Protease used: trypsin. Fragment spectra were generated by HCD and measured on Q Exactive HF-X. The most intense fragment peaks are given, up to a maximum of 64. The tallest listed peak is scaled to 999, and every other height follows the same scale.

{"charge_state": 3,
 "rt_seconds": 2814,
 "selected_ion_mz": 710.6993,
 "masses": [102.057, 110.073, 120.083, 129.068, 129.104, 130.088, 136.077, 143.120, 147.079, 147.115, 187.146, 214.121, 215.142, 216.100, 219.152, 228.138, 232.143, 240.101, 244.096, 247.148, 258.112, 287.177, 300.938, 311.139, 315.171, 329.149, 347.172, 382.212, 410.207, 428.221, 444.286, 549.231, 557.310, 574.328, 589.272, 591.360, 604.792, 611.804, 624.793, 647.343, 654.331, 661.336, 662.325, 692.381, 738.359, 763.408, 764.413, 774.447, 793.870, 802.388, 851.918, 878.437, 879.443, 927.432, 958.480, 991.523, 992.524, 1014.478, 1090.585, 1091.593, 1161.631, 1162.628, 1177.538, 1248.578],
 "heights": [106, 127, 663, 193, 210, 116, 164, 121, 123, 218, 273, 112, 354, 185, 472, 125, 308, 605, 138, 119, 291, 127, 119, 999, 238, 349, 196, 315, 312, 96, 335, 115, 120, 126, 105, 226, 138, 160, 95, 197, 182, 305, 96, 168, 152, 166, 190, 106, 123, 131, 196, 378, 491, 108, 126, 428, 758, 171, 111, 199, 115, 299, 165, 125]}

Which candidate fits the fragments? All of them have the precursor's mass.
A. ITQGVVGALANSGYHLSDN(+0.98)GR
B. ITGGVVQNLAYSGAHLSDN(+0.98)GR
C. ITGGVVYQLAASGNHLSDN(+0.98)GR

Option B. The b and y ion matches total 6 for A, 14 for B and 7 for C.

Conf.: confident
What each peak is: b2 (215.142) | y2 (232.143) | a2 (187.146) | int TGGV (315.171) | y16^2 (851.918) | y3 (347.172) | int TGG (216.100) | y10 (1014.478) | y11 (1177.538) | immonium Y (136.077) | y14^2 (738.359) | y15^2 (802.388) | immonium H (110.073) | y19^2 (958.480) | y12 (1248.578) | y15-NH3^2 (793.870) | y5 (549.231) | int GGV (214.121) | y9 (927.432) | y11^2 (589.272) | y6 (662.325) | y12^2 (624.793)